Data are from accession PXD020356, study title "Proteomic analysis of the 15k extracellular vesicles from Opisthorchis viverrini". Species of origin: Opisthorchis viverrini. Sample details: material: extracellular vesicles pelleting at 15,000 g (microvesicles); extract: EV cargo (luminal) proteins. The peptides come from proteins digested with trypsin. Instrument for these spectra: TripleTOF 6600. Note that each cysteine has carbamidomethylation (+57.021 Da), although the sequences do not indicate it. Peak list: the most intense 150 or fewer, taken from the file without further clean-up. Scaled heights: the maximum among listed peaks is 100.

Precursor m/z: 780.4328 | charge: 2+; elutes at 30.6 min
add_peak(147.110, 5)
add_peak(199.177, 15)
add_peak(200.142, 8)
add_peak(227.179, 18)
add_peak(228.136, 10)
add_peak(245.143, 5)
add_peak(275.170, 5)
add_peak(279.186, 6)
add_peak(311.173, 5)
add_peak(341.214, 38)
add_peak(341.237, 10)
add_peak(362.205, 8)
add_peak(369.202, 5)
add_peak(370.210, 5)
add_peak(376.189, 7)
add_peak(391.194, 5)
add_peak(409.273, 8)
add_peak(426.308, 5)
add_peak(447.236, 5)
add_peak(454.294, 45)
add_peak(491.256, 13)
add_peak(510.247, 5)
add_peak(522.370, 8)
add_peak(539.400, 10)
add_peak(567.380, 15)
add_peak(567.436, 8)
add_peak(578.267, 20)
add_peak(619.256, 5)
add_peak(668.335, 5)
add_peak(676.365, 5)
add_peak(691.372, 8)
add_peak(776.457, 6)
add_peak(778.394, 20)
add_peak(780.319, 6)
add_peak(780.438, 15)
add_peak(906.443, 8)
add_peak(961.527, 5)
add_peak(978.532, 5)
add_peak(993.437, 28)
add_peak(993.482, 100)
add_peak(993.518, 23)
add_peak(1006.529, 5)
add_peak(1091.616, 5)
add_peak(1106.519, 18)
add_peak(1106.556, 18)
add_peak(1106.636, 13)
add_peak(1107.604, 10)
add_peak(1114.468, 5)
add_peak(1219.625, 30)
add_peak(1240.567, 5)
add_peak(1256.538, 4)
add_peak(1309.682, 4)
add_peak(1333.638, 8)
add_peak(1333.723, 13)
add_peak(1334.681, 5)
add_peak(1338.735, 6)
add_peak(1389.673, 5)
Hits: {"LLNLISQSLSESAGK": "99%"}
Chemical formula: C67H118N18O24; Theoretical neutral mass: 1558.8566 Da; Mass error: -3.6 ppm; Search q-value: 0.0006; Order not shown by the fragments: A13-G14
Annotated peaks:
993.482	y10
454.294	b4
341.214	b3
1219.625	y12
578.267	y6
778.394	y8
227.179	b2
1106.556	y11
199.177	a2
567.380	b5
491.256	y5
362.205	y4
691.372	y7
906.443	y9
1338.735	b13-18
147.110	y1
275.170	y3